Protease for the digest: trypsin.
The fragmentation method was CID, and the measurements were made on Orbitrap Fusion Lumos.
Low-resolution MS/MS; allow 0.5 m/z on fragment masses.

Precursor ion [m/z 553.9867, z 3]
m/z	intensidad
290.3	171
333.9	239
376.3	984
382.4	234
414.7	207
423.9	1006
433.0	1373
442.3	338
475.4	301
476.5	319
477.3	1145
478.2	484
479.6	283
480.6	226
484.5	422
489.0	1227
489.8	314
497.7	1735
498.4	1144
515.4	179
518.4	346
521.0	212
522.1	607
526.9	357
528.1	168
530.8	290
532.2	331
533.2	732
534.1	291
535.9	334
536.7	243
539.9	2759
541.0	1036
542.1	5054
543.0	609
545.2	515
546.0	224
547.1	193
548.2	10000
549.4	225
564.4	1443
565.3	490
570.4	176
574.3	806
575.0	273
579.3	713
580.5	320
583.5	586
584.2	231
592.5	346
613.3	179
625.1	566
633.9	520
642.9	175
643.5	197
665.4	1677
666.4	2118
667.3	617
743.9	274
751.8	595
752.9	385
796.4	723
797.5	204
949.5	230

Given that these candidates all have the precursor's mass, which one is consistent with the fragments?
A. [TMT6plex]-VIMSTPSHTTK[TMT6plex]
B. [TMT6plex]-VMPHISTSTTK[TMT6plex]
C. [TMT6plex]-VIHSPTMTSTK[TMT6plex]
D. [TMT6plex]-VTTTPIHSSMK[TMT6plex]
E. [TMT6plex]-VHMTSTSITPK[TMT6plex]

Answer: C ([TMT6plex]-VIHSPTMTSTK[TMT6plex]). Compare the matched b and y ions: 7 for A, 8 for B, 17 for C, 5 for D and 5 for E.

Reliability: confident
Peaks accounted for:
* 548.2 = parent-H2O^3+
* 539.9 = b8-H2O^2+
* 666.4 = b4
* 497.7 = y7^2+
* 665.4 = y4
* 564.4 = y3
* 433.0 = b6^2+
* 477.3 = y2
* 498.4 = b7^2+
* 423.9 = b6-H2O^2+
* 376.3 = y1
* 796.4 = y5
* 579.3 = b3
* 667.3 = b4 M+1
* 565.3 = y3 M+1
* 478.2 = y2 M+1
* 442.3 = b2
* 580.5 = b3 M+1
* 382.4 = b5^2+
* 797.5 = y5 M+1